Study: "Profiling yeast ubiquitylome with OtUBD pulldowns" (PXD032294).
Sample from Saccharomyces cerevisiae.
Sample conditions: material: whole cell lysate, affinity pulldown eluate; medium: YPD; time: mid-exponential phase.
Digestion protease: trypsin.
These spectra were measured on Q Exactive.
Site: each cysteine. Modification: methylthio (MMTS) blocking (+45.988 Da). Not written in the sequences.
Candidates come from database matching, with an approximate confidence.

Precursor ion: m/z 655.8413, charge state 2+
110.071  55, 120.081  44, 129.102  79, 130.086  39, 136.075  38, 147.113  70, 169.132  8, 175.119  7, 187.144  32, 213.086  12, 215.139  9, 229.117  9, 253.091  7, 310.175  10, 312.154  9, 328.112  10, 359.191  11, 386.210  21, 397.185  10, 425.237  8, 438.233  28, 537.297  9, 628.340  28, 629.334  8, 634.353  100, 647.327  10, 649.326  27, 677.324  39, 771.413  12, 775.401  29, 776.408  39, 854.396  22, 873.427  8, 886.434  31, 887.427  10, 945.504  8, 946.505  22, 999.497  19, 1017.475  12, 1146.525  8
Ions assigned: 147.113 y_1 +K; 438.233 y_4 +GSF; 537.297 y_5 +V; 634.353 y_6 +P; 771.413 y_7 +H; 386.210 y_7++; 886.434 y_8 +D; 312.154 b_3 +(pyro)-QSI; 425.237 b_4 +L; 677.324 b_6 +DH; 129.102 y_1-H2O; 130.086 y_1-NH3; 649.326 a_6; 647.327 precursor-NH3++; 229.117 int LD; 253.091 int DH; 110.071 imm H; 120.081 imm F
Hits:
#1 (pyro)-QSILDHPVGSFK	confident
Modifications: cyclisation to pyroglutamate on the N-terminus; Chemical formula: C60H91N15O18; Calculated monoisotopic mass: 1309.6667 Da; Mass error: +1.1 ppm; Share of listed intensity explained: 63%; Bond coverage: 7 of 11; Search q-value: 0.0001; Neutral mass: 1309.668 Da